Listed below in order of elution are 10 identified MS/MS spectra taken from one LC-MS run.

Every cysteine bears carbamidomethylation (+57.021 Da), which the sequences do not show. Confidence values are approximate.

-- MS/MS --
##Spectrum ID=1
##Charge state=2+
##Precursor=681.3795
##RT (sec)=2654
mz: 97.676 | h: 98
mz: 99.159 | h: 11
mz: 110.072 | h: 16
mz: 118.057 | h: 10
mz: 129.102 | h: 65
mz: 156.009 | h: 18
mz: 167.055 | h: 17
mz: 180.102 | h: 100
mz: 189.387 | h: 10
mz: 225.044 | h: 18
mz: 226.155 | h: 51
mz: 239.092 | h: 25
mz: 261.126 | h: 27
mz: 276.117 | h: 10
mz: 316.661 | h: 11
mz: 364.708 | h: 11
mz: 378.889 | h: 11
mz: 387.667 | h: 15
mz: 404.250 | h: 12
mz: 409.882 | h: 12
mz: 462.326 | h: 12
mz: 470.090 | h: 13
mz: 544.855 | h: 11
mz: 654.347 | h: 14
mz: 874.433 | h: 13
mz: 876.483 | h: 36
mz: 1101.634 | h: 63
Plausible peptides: {"IM[+15.9949]PKPIFDKEK": 0.90}
Formula: C63H104N14O17S
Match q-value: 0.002
Protein: Uncharacterized protein (LtaPh_2809900, A0A640KKK0)
Precursor neutral mass: 1360.744 Da
Stretches of unproven order: I1-M2, P3-K4, P5-D8, K9-K11
Ions assigned:
ion	m/z
y1-H2O	129.102
b2	261.126
y3	404.250
y7	876.483
y9	1101.634

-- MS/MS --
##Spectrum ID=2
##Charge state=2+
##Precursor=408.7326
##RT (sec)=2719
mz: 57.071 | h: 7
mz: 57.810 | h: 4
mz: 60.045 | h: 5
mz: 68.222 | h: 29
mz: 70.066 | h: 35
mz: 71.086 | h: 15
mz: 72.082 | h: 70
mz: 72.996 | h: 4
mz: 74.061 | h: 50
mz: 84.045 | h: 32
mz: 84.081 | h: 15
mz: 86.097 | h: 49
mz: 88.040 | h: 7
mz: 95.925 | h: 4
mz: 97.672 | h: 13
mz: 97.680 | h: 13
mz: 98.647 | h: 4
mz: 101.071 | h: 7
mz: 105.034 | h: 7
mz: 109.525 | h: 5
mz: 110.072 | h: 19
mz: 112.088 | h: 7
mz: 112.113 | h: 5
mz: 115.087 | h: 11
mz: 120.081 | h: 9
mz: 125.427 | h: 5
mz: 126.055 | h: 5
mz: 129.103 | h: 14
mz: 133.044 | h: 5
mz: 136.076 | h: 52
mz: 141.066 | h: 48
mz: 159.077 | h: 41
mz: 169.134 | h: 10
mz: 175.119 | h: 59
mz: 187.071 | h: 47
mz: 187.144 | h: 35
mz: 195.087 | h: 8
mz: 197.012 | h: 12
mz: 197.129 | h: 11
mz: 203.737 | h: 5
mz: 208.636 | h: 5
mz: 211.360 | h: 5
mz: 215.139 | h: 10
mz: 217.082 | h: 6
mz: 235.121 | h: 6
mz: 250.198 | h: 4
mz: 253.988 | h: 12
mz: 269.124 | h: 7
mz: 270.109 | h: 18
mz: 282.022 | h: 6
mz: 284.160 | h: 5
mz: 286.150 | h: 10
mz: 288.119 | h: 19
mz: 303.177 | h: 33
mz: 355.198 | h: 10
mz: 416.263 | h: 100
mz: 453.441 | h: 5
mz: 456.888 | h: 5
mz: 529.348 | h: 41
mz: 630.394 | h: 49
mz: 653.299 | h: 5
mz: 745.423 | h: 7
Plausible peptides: {"ADTLLQR": 0.99}
Formula: C34H61N11O12
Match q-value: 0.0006
Protein: Uncharacterized protein (LtaPh_1503300, A0A640KHI2)
Precursor neutral mass: 815.451 Da
Stretches of unproven order: none
Ions assigned:
ion	m/z
immonium T	74.061
immonium Q-NH3	84.045
immonium L/I	86.097
immonium D	88.040
immonium Q	101.071
immonium R-NH3	112.088
a2	159.077
y1	175.119
b2	187.071
int. TL-CO	187.144
int. TL-H2O	197.129
int. TL	215.139
int. DT	217.082
b3-H2O	270.109
y2-NH3	286.150
b3	288.119
y2	303.177
y3	416.263
y4	529.348
y5	630.394
y6	745.423

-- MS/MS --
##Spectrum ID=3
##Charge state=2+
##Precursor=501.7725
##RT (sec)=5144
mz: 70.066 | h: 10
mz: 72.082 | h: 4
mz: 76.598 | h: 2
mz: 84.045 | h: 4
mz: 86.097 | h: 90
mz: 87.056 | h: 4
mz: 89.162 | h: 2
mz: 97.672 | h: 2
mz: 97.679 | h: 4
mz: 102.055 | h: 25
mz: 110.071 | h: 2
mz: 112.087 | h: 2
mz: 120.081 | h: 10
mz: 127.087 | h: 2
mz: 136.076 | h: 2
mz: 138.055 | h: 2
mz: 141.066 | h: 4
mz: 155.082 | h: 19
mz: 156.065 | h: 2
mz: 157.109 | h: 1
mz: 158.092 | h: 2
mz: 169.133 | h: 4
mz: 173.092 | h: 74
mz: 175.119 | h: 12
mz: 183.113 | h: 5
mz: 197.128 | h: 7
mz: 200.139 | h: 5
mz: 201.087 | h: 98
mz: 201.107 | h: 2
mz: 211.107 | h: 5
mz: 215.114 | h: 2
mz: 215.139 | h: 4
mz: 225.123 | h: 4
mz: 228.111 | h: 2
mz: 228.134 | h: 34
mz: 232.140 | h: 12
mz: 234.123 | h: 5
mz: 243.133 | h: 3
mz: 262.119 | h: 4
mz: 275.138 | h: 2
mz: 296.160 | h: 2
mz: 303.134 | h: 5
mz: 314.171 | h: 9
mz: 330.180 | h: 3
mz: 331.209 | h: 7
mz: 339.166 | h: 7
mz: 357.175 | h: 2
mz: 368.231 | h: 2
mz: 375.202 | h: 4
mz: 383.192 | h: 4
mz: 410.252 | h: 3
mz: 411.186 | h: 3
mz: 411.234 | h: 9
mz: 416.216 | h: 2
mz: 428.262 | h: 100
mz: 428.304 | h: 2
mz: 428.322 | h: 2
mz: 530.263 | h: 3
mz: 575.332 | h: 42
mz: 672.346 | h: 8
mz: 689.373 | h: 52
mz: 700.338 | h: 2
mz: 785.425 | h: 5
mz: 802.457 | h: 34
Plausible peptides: {"AELNFPVGR": 0.99}
Formula: C45H71N13O13
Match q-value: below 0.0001
Protein: Histone H2A (LtaPh_1703000, A0A640KDC8)
Precursor neutral mass: 1001.530 Da
Stretches of unproven order: A1-E2
Ions assigned:
ion	m/z
immonium P	70.066
immonium V	72.082
immonium E-H2O	84.045
immonium L/I	86.097
immonium N	87.056
immonium E	102.055
immonium R-NH3	112.087
immonium F	120.081
y1-H2O	157.109
y1-NH3	158.092
int. PV-CO	169.133
a2	173.092
y1	175.119
int. PV	197.128
int. LN-CO	200.139
b2	201.087
y2-NH3	215.114
int. EL-CO	215.139
int. EL-H2O	225.123
int. LN	228.134
y2	232.140
int. NF-CO	234.123
int. EL	243.133
int. NF	262.119
b3-H2O	296.160
b3	314.171
y3	331.209
int. ELN-H2O	339.166
int. ELN	357.175
int. LNF	375.202
y4-H2O	410.252
b4-NH3	411.186
y4-NH3	411.234
y4	428.262
y5	575.332
y6	689.373
y7-NH3	785.425
y7	802.457

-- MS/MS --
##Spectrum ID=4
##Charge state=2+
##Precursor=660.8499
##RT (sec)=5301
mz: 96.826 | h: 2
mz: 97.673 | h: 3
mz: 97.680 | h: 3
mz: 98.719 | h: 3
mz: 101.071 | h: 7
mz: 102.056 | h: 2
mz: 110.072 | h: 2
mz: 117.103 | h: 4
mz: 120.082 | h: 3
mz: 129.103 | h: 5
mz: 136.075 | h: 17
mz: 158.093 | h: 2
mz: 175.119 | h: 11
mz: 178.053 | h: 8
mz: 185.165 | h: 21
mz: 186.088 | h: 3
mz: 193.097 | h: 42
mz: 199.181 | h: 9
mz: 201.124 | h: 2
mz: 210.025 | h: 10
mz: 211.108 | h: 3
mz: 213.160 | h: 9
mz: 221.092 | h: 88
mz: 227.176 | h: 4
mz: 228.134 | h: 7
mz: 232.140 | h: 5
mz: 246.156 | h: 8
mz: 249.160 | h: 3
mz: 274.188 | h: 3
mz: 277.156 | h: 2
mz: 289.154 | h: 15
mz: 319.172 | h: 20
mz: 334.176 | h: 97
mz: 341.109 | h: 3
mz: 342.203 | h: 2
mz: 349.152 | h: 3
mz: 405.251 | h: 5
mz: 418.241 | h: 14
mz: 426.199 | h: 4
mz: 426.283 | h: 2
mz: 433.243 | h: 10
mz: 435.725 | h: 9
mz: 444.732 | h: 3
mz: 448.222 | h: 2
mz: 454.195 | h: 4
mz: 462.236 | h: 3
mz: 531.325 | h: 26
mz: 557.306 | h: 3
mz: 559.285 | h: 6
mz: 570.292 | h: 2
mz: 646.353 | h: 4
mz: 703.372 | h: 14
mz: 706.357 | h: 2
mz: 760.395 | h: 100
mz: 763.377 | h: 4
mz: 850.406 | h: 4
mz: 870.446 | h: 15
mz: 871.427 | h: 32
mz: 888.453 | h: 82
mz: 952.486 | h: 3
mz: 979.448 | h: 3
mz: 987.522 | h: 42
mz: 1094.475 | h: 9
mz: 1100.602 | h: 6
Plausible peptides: {"GYLVQGGDIVSGR": 0.99}
Formula: C57H93N17O19
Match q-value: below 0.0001
Protein: Cyclophilin-like protein (LtaPh_3632100, A0A640KWL3)
Precursor neutral mass: 1319.685 Da
Stretches of unproven order: G1-Y2
Ions assigned:
ion	m/z
immonium Q	101.071
immonium Y	136.075
y1-NH3	158.093
y1	175.119
int. LV-CO	185.165
int. QG	186.088
a2	193.097
int. LV	213.160
b2	221.092
int. VQ	228.134
y2	232.140
int. YL-CO	249.160
int. YL	277.156
y3	319.172
b3	334.176
a4	405.251
y4	418.241
b4	433.243
y9-H2O++	435.725
y9++	444.732
y5	531.325
y6	646.353
y7	703.372
y8	760.395
y9-H2O	870.446
y9-NH3	871.427
y9	888.453
y10	987.522
y11	1100.602
Probably mixed in: ILDESGFPTDAR, 2+, precursor 660.82. Ions: b2 227.176, y2 246.156, b3 342.203, y5 559.285, y7 763.377, y8 850.406, y9 979.448, y10 1094.475

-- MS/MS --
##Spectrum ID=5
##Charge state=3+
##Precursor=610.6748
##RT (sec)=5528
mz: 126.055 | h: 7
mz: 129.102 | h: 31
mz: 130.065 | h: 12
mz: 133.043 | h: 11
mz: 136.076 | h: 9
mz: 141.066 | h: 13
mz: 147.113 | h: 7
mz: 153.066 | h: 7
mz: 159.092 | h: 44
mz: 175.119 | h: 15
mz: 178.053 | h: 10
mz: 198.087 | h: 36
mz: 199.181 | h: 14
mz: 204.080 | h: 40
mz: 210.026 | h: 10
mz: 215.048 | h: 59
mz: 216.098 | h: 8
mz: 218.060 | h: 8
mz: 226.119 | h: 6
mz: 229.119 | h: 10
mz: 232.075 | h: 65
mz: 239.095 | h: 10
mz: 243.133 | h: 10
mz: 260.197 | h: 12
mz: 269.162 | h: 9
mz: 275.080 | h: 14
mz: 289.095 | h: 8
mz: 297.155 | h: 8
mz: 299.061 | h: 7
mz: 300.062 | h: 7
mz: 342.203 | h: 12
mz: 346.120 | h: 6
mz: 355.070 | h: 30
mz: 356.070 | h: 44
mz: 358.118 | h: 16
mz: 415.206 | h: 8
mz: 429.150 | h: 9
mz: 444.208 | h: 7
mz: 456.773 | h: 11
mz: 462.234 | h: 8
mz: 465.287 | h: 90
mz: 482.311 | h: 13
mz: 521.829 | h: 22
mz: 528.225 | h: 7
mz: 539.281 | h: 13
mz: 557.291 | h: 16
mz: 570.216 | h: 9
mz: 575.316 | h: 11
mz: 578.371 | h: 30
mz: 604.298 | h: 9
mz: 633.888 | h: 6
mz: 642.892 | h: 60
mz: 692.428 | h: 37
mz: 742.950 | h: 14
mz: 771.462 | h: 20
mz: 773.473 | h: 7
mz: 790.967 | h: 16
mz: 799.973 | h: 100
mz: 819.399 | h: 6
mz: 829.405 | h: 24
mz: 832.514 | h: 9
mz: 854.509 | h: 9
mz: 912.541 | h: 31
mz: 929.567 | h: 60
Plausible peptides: {"ACGGTVELIPPPRPLPR": 0.99}
Formula: C81H136N24O22S
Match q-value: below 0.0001
Protein: SAM-dependent MTase RsmB/NOP-type domain-containing protein (LtaPh_1712800, A0A640KE08)
Precursor neutral mass: 1829.003 Da
Stretches of unproven order: A1-C2, P11-R13, P14-P16
Ions assigned:
ion	m/z
immonium C(cam)	133.043
y1	175.119
int. GGT-H2O	198.087
a2	204.080
int. GGT	216.098
int. CG	218.060
int. VE	229.119
b2	232.075
int. EL	243.133
int. CGG	275.080
b3	289.095
int. VEL	342.203
b4	346.120
y8-NH3++	456.773
y8++	465.287
y4	482.311
y9++	521.829
b6-H2O	528.225
y10++	578.371
y11-H2O++	633.888
y11++	642.892
y12++	692.428
y13++	742.950
y14++	771.462
y15-H2O++	790.967
y15++	799.973
y7	832.514
y8-NH3	912.541
y8	929.567

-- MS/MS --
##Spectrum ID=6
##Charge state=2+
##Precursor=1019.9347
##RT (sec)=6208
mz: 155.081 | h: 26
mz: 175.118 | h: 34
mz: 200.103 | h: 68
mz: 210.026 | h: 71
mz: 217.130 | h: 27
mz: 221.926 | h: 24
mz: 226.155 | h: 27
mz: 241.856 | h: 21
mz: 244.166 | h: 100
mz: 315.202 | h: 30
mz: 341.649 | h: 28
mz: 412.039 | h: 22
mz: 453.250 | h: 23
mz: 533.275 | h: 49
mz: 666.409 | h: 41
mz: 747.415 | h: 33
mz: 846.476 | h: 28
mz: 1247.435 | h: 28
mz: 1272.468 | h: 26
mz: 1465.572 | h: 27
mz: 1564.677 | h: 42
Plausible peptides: {"GAAQM[+15.9949]DDEEDDVLTSMAPK": 0.90}
Formula: C81H131N21O36S2
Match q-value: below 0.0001
Protein: Uncharacterized protein (LtaPh_0200400, A0A640K8F8)
Precursor neutral mass: 2037.855 Da
Stretches of unproven order: G1-A3, Q4-M5, D6-D11, L13-T14, S15-M16, P18-K19
Ions assigned:
ion	m/z
b3	200.103
y2-H2O	226.155
y2	244.166
y3	315.202
y5	533.275
y7	747.415
y8	846.476
y14	1564.677

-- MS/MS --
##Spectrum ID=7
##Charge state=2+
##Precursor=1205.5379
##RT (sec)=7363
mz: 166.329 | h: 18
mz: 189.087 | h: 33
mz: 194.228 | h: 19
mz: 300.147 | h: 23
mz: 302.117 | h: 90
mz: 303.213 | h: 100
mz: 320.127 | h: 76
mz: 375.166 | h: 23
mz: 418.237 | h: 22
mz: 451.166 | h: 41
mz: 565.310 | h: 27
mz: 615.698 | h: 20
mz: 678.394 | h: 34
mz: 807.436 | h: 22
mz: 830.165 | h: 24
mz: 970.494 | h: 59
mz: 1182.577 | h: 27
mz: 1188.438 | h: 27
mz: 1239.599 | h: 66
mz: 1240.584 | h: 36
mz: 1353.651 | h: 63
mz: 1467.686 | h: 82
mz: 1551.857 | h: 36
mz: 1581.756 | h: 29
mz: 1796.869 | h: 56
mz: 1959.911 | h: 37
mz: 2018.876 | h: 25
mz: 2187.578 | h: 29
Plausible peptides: {"TSMMYSELNNGPDYELFDRK": 0.99}
Formula: C104H156N26O36S2
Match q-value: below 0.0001
Protein: Uncharacterized protein (LtaPh_3549900, A0A640KU21)
Precursor neutral mass: 2409.061 Da
Stretches of unproven order: T1-S2, Y5-L8, P12-D13, R19-K20
Ions assigned:
ion	m/z
b2	189.087
b3-H2O	302.117
y2	303.213
b3	320.127
y3	418.237
b4	451.166
y4	565.310
y5	678.394
y6	807.436
y7	970.494
y9	1182.577
y10	1239.599
y11	1353.651
y12	1467.686
y16	1959.911

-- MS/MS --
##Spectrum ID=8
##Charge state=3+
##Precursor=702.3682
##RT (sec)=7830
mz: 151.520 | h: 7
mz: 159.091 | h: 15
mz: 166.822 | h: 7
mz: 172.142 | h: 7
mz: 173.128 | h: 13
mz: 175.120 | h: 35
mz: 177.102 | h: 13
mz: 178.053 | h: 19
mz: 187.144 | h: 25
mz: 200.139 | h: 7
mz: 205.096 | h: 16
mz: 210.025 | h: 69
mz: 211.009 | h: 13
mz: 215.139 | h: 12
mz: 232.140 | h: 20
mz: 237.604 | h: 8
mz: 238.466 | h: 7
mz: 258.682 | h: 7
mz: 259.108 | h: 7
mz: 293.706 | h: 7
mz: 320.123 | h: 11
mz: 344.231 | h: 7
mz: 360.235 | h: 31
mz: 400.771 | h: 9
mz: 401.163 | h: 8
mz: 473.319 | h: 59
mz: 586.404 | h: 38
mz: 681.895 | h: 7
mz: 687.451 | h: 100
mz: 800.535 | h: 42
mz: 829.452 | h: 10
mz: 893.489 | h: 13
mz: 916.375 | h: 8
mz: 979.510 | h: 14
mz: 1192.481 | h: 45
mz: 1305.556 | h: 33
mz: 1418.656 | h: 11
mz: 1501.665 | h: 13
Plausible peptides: {"FGDDVERDEELLTILKGR": 0.99}
Formula: C91H149N25O32
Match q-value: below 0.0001
Protein: DNA photolyase, putative (LtaPh_0903600, A0A640K9A1)
Precursor neutral mass: 2104.083 Da
Stretches of unproven order: D4-E10
Ions assigned:
ion	m/z
y1	175.120
a2	177.102
int. LT-CO	187.144
b2	205.096
int. LT	215.139
y2	232.140
y5++	293.706
b3	320.123
y6++	344.231
y3	360.235
y7++	400.771
y4	473.319
y5	586.404
y6	687.451
y7	800.535
y15++	893.489
b8-H2O	916.375
y17++	979.510
b10	1192.481
b11	1305.556
b12	1418.656
b13-H2O	1501.665

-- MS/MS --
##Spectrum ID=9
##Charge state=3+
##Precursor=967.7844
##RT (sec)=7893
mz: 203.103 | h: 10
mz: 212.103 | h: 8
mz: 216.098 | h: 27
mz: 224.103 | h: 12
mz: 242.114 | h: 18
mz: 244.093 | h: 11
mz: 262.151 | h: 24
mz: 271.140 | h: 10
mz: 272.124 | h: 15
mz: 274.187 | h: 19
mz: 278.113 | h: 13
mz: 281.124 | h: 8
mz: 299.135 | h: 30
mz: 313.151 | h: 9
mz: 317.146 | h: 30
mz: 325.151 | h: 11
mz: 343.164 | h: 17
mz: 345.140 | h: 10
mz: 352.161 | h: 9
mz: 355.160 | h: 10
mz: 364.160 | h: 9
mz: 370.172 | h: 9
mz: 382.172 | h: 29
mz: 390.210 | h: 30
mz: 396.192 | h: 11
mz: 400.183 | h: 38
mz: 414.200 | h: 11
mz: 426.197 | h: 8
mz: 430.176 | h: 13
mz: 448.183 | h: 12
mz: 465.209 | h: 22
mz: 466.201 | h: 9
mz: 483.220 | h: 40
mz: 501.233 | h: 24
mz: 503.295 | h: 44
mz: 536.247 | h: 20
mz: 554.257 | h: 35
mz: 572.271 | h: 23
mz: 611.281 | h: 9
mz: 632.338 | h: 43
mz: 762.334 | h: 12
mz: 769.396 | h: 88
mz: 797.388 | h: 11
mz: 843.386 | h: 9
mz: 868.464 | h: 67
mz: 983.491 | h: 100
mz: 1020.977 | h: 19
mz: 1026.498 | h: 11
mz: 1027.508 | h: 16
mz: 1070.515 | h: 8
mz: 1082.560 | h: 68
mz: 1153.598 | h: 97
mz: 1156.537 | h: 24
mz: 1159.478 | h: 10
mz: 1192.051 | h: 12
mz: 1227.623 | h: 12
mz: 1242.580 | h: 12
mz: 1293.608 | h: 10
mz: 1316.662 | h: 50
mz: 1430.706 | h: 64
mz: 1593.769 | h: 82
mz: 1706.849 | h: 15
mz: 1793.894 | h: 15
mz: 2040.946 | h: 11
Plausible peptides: {"SAGTTTAGDVSCSIYNYAVDVHELQSR": 0.99}
Formula: C121H189N35O46S
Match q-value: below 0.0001
Protein: Uncharacterized protein (LtaPh_1604200, A0A640KEA1)
Precursor neutral mass: 2900.331 Da
Stretches of unproven order: S1-G3, G8-D9, S11-C12, S26-R27
Ions assigned:
ion	m/z
int. TT	203.103
b3	216.098
int. AGD	244.093
y2	262.151
int. GDV	272.124
int. YN	278.113
b4-H2O	299.135
b4	317.146
int. AGDV	343.164
int. TAGD	345.140
int. DVH	352.161
y3	390.210
b5-H2O	400.183
b6-H2O	501.233
y4	503.295
b7-H2O	572.271
y5	632.338
b9	762.334
y6	769.396
y13++	797.388
b10-H2O	843.386
y7	868.464
y8	983.491
y17++	1020.977
y18++	1070.515
y9	1082.560
y10	1153.598
y20++	1156.537
y21++	1192.051
y22++	1242.580
y11	1316.662
y12	1430.706
y13	1593.769
y14	1706.849
y15	1793.894
y17	2040.946

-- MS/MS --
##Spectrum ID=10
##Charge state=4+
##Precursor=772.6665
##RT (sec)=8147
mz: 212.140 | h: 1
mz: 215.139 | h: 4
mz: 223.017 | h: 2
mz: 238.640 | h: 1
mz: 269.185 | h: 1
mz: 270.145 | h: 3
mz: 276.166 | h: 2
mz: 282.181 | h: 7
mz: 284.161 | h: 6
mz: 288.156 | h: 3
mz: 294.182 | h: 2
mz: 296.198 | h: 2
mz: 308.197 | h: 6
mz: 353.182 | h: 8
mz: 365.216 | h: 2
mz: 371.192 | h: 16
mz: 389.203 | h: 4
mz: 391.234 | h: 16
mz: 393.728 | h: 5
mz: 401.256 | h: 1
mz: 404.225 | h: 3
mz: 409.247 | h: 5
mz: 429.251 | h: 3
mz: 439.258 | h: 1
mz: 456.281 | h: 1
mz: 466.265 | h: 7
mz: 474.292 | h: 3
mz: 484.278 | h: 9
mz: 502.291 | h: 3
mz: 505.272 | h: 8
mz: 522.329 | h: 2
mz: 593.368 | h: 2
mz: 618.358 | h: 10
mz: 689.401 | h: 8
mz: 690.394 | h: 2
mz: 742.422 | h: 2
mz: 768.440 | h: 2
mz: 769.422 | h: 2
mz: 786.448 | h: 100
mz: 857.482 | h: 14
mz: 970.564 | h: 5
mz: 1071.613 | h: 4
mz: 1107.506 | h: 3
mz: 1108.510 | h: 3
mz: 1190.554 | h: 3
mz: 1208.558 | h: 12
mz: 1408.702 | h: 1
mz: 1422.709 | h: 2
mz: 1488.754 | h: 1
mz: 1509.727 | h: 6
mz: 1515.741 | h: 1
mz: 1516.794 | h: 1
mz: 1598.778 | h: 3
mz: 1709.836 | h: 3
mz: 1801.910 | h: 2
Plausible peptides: {"SISTLPALFYERDDTPPLTLAPALTQTR": 0.90}
Formula: C139H223N35O44
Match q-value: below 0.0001
Protein: Uncharacterized protein (LtaPh_2710600, A0A640KKI3)
Precursor neutral mass: 3086.637 Da
Stretches of unproven order: S1-S3, P6-T15, P16-L18, T27-R28
Ions assigned:
ion	m/z
int. TL	215.139
b3-H2O	270.145
y2	276.166
int. LPA	282.181
b3	288.156
int. PPL	308.197
b4-H2O	371.192
b4	389.203
y7++	393.728
y3	404.225
int. TPPL	409.247
y8++	429.251
a5	474.292
b5-H2O	484.278
b5	502.291
y4	505.272
int. PPLTL	522.329
int. PPLTLA	593.368
y5	618.358
y6	689.401
y7-H2O	768.440
y7-NH3	769.422
y7	786.448
y8	857.482
y9	970.564
y10	1071.613
b15	1709.836

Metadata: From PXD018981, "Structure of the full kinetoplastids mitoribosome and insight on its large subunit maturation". The study's record names Leishmania tarentolae and Trypanosoma cruzi cruzi. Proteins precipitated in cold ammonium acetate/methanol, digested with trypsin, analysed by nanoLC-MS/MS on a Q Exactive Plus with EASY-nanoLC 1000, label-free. Proteins were cut into peptides with trypsin. Acquired with HCD fragmentation.